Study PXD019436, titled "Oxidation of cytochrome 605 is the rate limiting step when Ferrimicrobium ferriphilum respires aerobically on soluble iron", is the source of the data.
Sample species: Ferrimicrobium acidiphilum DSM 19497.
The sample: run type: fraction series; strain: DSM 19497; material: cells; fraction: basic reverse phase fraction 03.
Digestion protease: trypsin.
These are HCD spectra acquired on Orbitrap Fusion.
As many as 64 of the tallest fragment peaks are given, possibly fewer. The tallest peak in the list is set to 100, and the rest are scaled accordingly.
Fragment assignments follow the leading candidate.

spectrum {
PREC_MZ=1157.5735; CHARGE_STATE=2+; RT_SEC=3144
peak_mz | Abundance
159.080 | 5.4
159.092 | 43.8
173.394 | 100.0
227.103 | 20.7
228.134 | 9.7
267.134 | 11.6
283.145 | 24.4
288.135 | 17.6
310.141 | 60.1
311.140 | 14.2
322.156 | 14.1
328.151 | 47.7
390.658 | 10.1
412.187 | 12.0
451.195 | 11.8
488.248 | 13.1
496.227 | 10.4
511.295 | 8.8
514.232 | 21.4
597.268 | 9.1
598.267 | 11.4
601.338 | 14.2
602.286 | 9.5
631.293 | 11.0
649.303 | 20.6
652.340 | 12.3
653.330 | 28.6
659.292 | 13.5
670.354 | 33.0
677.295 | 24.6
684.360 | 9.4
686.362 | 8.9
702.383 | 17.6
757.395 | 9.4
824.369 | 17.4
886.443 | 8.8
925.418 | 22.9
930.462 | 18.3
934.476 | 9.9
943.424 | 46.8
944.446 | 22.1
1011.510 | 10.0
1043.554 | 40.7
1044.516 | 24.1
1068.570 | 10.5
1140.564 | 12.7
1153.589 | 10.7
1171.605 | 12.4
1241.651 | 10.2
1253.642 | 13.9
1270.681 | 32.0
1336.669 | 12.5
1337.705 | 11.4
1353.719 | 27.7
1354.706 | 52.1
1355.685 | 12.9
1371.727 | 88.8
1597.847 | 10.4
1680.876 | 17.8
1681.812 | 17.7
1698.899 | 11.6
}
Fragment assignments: 159.092: imm W, 227.103: internal-PE, 228.134: b3, 267.134: y2, 283.145: internal-YF-CO, 288.135: internal-TW, 310.141: internal-TPE-H2O, 311.140: internal-YF, 328.151: internal-TPE, 412.187: y3-H2O, 451.195: internal-TWY, 488.248: internal-NPYL, 514.232: internal-PETW, 598.267: y4-H2O, 601.338: internal-PYLNL, 652.340: b7-H2O, 653.330: b7-NH3, 670.354: b7, 677.295: internal-PETWY, 702.383: internal-PYLNLT, 824.369: internal-PETWYF, 925.418: y7-H2O, 930.462: b9, 943.424: y7, 1043.554: b10, 1140.564: b11-NH3, 1253.642: b12-NH3, 1270.681: b12, 1353.719: b13-H2O, 1354.706: b13-NH3, 1371.727: b13, 1597.847: b15, 1680.876: b16-H2O
Candidates, best first:
1) LGGVTQNPYLNLTPETWYFT	fairly high
Elemental formula: C109H156N24O32
Calculated mass: 2313.1317 Da
Share of listed intensity explained: 67%
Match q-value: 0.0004
Protein: Periplasmic oligopeptide-binding protein (oppA, A0A0D8FXN5)
Position in protein: 606-625
Organism: Ferrimicrobium acidiphilum
Termini: one end was not made by the enzyme
Order not shown by the fragments: L1-G3, V4-N7, P8-Y9, N11-L12, P14-E15, T16-Y18, F19-T20